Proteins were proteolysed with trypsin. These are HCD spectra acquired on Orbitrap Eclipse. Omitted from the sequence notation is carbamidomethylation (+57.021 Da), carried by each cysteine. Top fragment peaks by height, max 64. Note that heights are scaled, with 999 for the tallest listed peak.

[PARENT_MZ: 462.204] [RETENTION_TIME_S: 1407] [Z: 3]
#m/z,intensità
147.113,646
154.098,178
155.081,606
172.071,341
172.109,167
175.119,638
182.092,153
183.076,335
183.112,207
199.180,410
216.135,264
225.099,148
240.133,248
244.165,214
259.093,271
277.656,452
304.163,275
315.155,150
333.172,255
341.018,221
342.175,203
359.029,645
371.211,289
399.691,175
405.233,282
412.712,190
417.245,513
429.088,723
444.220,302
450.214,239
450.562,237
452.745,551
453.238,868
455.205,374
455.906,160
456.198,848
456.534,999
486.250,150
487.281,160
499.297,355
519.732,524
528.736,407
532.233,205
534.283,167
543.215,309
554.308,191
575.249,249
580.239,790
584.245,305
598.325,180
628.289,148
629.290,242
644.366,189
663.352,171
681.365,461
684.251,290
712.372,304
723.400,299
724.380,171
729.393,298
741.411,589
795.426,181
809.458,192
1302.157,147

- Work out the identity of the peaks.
  175.119 [y1]; 304.163 [y2]; 417.245 [y3]; 554.308 [y4]; 277.656 [y4^2]; 342.175 [y5^2]; 399.691 [y6^2]; 528.736 [y8^2]; 333.172 [y5-18^2]; 455.205 [y7-18^2]; 519.732 [y8-18^2]; 584.245 [y9-18^2]; 182.092 [b2-18]; 183.076 [b2-17]; 684.251 [b6-18]; 172.109 [a2]; 456.198 [precursor-18^3]; 456.534 [precursor-17^3]

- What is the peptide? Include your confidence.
  QAEEEDEHLER
Estimated confidence: 99%

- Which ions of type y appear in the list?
  y1, y2, y3, y4, y5, y6 and y8.

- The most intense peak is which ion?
  The annotation at m/z 456.534 is precursor-17^3, which stands for the whole peptide after loss of ammonia.